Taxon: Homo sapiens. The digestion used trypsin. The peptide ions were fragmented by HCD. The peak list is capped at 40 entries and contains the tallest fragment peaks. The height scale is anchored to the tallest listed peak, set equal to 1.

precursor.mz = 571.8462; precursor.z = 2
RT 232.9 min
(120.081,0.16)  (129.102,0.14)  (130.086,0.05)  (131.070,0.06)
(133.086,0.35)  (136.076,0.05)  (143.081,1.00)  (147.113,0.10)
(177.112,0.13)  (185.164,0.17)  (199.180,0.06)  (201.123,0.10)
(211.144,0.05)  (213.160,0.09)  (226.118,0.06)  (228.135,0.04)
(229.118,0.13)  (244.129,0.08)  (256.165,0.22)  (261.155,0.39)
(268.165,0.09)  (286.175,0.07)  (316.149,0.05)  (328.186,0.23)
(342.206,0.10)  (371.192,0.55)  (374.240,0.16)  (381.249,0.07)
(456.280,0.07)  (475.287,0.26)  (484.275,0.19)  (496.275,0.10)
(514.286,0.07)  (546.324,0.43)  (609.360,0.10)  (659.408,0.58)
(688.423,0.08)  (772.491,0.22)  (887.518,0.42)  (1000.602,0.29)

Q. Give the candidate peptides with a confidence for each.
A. [Carbamyl]-VLDIIATINK
Conf.: 0.90
Competing matches: -

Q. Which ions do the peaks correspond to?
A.
y1-H2O	129.102
y1-NH3	130.086
b1	143.081
y1	147.113
internal-LD-CO	201.123
internal-IN	228.135
internal-LD	229.118
y2-NH3	244.129
b2	256.165
y2	261.155
internal-IAT-H2O	268.165
internal-IAT	286.175
b3	371.192
y3	374.240
a4	456.280
y4	475.287
b4	484.275
y5	546.324
y6	659.408
y7	772.491
y8	887.518
y9	1000.602

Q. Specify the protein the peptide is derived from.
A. Beta-hexosaminidase subunit beta (HEXB, P07686), residues 391 to 400.

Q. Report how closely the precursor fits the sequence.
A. Calc. m/z 571.8426, error +6.3 ppm.

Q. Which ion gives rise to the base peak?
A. The identity of the m/z 143.081 peak is b1: the first residue (V), charge 1+.